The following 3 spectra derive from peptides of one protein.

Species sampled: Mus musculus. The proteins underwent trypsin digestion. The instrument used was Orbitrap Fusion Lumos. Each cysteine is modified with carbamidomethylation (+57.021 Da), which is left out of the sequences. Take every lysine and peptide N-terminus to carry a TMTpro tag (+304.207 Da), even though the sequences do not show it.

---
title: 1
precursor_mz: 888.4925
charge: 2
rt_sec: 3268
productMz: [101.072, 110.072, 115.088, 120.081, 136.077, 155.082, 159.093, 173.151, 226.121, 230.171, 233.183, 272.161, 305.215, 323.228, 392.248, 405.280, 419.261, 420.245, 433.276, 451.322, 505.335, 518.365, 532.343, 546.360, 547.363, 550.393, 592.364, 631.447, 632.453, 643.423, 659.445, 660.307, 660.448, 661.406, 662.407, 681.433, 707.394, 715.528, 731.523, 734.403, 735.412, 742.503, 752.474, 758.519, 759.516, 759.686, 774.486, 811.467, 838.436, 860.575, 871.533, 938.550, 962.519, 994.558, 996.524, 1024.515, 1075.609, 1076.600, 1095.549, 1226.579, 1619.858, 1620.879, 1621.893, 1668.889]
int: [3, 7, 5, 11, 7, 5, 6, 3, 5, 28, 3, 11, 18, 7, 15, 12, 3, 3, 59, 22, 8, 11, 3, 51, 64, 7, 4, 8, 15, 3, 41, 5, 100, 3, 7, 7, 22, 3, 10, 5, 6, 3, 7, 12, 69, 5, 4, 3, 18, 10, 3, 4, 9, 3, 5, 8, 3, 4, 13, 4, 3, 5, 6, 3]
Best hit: SISDMWAMVK
How sure: 99%
Fragment matches:
ion	m/z
immonium W	159.093
cleaved tag	305.215
b1	392.248
y1	451.322
b2	505.335
y2	550.393
b3	592.364
y3	681.433
b4	707.394
y4	752.474
b5	838.436
y5	938.550
a6	996.524
b6	1024.515
b7	1095.549

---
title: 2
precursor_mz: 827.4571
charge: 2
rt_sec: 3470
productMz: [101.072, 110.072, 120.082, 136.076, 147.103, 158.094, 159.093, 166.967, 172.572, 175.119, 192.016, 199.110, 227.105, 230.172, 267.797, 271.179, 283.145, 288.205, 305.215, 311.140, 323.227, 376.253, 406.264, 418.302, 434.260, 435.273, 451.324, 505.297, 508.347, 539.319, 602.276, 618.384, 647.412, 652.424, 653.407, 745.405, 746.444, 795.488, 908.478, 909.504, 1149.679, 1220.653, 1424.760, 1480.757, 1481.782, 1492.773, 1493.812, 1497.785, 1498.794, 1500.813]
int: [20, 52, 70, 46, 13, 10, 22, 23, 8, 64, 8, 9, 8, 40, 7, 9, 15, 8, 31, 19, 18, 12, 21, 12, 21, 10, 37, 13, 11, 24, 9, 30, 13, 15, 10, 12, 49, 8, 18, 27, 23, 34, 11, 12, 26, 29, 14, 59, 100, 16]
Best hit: EALQYFYFLR
How sure: 99%
Fragment matches:
ion	m/z
immonium Q	101.072
immonium F	120.082
immonium Y	136.076
y1-NH3	158.094
y1	175.119
y2-NH3	271.179
y2	288.205
cleaved tag	305.215
a1	406.264
b1	434.260
y3	435.273
b2	505.297
b3	618.384
y5	745.405
b4	746.444
y6	908.478
b5	909.504
y9	1220.653

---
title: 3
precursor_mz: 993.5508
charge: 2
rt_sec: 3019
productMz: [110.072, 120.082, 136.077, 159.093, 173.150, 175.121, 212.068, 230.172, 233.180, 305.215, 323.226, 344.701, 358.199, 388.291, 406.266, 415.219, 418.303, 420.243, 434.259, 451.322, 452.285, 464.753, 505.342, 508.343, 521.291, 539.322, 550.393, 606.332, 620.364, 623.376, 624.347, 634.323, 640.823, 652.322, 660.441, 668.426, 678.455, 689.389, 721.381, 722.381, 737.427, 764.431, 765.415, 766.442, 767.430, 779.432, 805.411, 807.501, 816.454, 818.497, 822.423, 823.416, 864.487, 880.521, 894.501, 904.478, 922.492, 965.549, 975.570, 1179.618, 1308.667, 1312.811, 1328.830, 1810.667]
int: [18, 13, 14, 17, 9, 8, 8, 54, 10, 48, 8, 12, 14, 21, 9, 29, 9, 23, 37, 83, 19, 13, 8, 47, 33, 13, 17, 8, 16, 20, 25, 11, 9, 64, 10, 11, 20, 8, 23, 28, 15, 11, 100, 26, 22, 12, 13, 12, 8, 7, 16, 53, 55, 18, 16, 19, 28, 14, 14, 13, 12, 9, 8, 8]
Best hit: ESMLVEWEQVK
How sure: 99%
Fragment matches:
ion	m/z
immonium W	159.093
cleaved tag	305.215
a1	406.266
b1	434.259
y1	451.322
b2	521.291
y2	550.393
a3	624.347
b3-H2O	634.323
b3	652.322
y3-H2O	660.441
y3	678.455
a4	737.427
b4	765.415
y4	807.501
b5	864.487
y5-H2O	975.570
b7	1179.618
b8	1308.667

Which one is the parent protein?
Nuclear pore complex protein Nup93 (Nup93, Q8BJ71).

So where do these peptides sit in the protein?
ESMLVEWEQVK (131-141), SISDMWAMVK (219-228), EALQYFYFLR (546-555).

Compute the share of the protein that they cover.
4% of the protein: 31 of 819 residues.